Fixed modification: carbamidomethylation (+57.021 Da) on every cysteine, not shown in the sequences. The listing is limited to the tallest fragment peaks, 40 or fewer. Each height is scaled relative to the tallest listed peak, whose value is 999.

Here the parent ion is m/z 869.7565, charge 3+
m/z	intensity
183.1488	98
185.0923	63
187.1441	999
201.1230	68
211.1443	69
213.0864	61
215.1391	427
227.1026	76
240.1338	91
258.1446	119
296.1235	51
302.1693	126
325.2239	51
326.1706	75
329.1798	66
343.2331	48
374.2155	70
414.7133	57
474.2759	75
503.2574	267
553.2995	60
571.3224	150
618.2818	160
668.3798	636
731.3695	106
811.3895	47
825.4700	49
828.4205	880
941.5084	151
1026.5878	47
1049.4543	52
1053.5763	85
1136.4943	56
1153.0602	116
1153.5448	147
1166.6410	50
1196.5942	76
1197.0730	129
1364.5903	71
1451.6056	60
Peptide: TLSPEFNERFEWELPLDEAQR via the M+1 peak (possible, 60%); TLSPEFN(+0.98)ERFEWELPLDEAQR (unlikely, 30%)
Protein's organism: Homo sapiens
Matched peaks for the leading candidate: [(187.1441, "a2"), (828.4205, "y7"), (215.1391, "b2"), (503.2574, "y4"), (618.2818, "y5"), (941.5084, "y8"), (302.1693, "b3"), (1153.0602, "y18++"), (731.3695, "y6"), (183.1488, "internal LP-CO"), (227.1026, "internal PE"), (326.1706, "internal PLD"), (374.2155, "y3"), (211.1443, "internal LP"), (201.1230, "internal LS"), (185.0923, "internal SP"), (414.7133, "y7++"), (811.3895, "y7-NH3")]

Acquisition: Source species: Homo sapiens. Sample conditions: material: cell line; strain: OVKATE. Proteins were subjected to digestion with trypsin. Fragmentation type: HCD.